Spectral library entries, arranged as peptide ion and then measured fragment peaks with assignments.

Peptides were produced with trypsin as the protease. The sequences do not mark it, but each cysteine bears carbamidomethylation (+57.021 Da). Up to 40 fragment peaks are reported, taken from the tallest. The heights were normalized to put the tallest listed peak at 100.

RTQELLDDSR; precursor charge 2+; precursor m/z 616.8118
84.050	9	?
84.087	9	?
86.105	11	?
110.078	14	?
110.089	10	?
112.092	9	?
158.100	9	?
175.121	16	y1
175.129	9	?
213.141	22	?
241.134	14	b2-NH3
244.151	11	?
245.129	15	y2-NH3
262.152	100	y2
262.167	51	?
369.185	10	b3-NH3
377.181	24	y3
470.238	22	?
487.265	15	a4
498.239	15	b4-NH3
515.249	30	b4
600.363	10	?
608.300	8	prec-NH3^2
611.318	18	b5-NH3
628.347	12	b5
696.406	9	?
713.438	13	a6
741.430	11	b6
784.461	10	?
839.410	20	b7-NH3
856.438	23	b7
856.483	15	?
882.458	13	?
899.480	10	?
899.520	12	?
954.438	21	b8-NH3
971.452	42	?
971.479	27	b8
971.511	29	?
1076.487	13	?
Est. probability: 99%

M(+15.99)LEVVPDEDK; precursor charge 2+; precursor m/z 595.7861
84.091	21	?
86.107	21	?
110.081	16	?
141.109	19	?
147.122	17	?
169.139	37	?
169.151	15	?
183.119	12	?
197.138	38	?
201.128	19	?
213.096	39	?
213.108	12	?
226.128	17	?
229.124	12	?
233.137	57	a2
245.085	18	?
261.134	43	b2
262.146	37	y2
324.199	27	?
326.174	29	b3-CH4SO
342.129	21	internal PDE
342.148	16	?
352.188	15	?
373.173	31	y3-H2O
373.190	13	?
390.171	33	b3
391.183	19	y3
457.152	34	?
457.171	23	?
475.176	14	?
506.214	18	y4
585.254	25	y5-H2O
603.245	51	?
603.267	100	y5
603.300	21	?
702.339	13	y6
709.348	17	?
801.406	16	y7
912.409	14	?
930.406	17	?
Est. probability: 99%